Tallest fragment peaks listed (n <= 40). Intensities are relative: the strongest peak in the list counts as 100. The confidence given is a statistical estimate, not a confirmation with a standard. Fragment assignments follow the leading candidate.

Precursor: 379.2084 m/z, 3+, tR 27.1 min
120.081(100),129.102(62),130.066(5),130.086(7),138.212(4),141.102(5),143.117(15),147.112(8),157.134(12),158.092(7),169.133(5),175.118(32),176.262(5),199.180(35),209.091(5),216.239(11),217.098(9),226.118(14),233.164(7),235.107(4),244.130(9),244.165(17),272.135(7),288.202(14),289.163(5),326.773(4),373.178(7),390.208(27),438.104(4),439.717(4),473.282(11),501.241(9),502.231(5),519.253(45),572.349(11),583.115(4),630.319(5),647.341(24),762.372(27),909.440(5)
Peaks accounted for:
m/z 120.08: imm F
m/z 158.09: y1-NH3
m/z 175.12: y1
m/z 199.18: a2
m/z 244.13: internal-DK
m/z 272.14: y2-NH3
m/z 289.16: y2
m/z 373.18: y3-NH3
m/z 390.21: y3
m/z 501.24: y4-H2O
m/z 519.25: y4
m/z 630.32: y5-NH3
m/z 647.34: y5
m/z 762.37: y6
m/z 909.44: y7
What it could be:
1) LIFDKETNR [almost certain, 99%]
Modifications: none
Molecular formula: C50H82N14O16
Error: +0.0 ppm
Matched intensity: 58%
Cleavages seen: 7 of 8
Protein match: Dihydrolipoyl dehydrogenase (lpdA, B4F0Y6)
Measured neutral mass: 1134.603 Da
Order not shown by the fragments: none

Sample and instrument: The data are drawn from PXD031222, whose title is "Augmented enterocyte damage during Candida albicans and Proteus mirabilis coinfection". The study covers Candida albicans and Proteus mirabilis HI4320. Sample conditions: strain: HI4320; medium: KBM cell culture medium; treatment: none (unconditioned medium); time: 5 h. The proteins had been digested by trypsin. Analysis was carried out on Q Exactive HF.